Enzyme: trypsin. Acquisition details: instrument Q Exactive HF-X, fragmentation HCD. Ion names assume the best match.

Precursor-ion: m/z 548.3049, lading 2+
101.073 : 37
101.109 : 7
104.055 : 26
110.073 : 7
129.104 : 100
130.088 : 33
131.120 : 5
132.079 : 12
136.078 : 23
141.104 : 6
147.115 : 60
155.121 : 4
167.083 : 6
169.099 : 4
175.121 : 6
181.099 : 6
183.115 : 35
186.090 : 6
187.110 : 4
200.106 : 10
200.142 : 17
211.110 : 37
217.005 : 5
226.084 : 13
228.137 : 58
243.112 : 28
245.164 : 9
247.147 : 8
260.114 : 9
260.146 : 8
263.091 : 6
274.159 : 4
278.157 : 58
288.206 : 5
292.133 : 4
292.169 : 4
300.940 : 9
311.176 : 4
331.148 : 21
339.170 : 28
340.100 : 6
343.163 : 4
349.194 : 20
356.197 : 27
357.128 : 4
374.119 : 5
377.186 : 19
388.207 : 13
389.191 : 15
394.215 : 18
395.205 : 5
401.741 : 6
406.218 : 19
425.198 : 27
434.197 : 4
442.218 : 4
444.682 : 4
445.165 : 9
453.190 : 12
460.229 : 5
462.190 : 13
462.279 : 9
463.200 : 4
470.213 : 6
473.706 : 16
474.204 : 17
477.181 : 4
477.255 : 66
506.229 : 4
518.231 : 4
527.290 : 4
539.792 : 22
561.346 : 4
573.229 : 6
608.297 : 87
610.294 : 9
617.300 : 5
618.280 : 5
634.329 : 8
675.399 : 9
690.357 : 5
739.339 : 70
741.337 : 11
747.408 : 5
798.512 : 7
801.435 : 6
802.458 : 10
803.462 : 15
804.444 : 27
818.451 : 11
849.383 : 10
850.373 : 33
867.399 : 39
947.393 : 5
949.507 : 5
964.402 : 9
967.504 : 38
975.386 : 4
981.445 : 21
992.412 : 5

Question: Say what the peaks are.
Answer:
y1	147.115
y2	278.157
y8	967.504
b3	349.194
b4	477.255
b7	818.451
y1-H2O	129.104
y1-NH3	130.088
y2-H2O	260.146
b2-NH3	169.099
b4-NH3	460.229
a1	101.109
precursor-NH3²⁺	539.792
Imm-Q	101.073
Imm-M	104.055
Imm-Y	136.078

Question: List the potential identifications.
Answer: KGYQIIDMK, probability 95%